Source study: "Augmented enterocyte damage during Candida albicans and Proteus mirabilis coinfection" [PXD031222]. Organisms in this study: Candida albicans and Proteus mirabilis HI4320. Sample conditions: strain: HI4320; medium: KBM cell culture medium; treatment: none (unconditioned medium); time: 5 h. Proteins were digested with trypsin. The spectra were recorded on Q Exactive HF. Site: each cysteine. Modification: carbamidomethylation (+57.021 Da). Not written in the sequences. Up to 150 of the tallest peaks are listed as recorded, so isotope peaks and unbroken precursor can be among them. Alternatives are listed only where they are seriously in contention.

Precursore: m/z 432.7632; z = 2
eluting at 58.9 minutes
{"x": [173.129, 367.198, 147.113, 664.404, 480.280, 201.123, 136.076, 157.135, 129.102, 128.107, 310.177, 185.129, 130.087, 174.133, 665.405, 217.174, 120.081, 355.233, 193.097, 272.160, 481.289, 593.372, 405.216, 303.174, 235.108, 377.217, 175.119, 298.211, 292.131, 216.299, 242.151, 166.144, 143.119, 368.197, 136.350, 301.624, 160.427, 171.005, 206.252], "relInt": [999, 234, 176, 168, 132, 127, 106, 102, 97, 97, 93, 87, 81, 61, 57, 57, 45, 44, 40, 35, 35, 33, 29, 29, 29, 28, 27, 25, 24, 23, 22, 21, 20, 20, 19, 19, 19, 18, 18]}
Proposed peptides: {"SIALIGYK": "99%"}
Modifications: none
Chemical formula: C41H69N9O11
Explained intensity: 81%
Ions assigned: 129.102 y1-H2O, 130.087 y1-NH3, 136.076 immonium Y, 147.113 y1, 157.135 internal-IA-CO, 173.129 a2, 174.133 a2 M+1, 185.129 internal-IA, 201.123 b2, 272.160 b3, 298.211 internal-IAL, 310.177 y2, 355.233 internal-ALIG, 367.198 y3, 480.280 y4, 593.372 y5, 664.404 y6, 665.405 y6 M+1